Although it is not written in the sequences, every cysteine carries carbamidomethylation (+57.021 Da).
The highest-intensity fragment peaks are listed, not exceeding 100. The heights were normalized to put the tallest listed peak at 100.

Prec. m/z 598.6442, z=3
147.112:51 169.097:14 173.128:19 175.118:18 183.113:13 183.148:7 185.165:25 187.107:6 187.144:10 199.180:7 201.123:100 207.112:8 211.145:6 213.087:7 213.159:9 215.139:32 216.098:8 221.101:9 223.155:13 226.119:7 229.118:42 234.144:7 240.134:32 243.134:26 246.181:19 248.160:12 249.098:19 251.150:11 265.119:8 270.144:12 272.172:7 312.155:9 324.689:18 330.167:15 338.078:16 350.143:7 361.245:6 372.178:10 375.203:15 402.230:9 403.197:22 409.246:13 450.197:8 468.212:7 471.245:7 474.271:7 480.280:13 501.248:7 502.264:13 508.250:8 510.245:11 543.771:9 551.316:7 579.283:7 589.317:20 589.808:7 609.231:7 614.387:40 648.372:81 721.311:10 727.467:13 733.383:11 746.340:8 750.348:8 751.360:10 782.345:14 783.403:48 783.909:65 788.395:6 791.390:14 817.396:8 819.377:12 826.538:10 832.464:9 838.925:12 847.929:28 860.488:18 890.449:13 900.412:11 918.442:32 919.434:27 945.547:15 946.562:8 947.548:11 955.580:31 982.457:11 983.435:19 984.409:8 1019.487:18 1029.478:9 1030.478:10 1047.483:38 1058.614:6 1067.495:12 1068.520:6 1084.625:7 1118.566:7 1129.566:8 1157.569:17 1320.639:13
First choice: VETNDRQGFVPAAYVK
Chance of being right: 0.99
Chemical formula: C80H124N22O25; Mass error: -0.0 ppm; Matched intensity: 42%; Cleavages seen: 11 of 15; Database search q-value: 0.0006; Neutral mass: 1792.911 Da
Interpreted peaks: y1 +K at 147.112; y2 +V at 246.181; y3 +Y at 409.246; y4 +A at 480.280; y5 +A at 551.316; y6 +P at 648.372; y6++ at 324.689; y14++ at 783.403; y15++ +E at 847.929; b2 +VE at 229.118; b3 +T at 330.167; b8 at 900.412; b9 +F at 1047.483; y15-H2O++ at 838.925; b3-H2O at 312.155; b9-H2O at 1029.478; a2 at 201.123; a9 at 1019.487; internal-PAA at 240.134; internal-PAAY at 403.197; internal-PAAYV at 502.264; y14++ M+1 at 783.909; b9-H2O M+1 at 1030.478

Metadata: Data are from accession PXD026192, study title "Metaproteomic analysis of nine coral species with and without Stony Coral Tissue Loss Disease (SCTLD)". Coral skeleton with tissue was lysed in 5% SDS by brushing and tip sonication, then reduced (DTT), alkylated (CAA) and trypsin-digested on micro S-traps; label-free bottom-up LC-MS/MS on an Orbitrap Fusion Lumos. Recorded for this sample: organism: Dichocoenia stokesii; material: coral nubbin (tissue with skeleton). Proteins were digested with trypsin. Run on Orbitrap Fusion Lumos.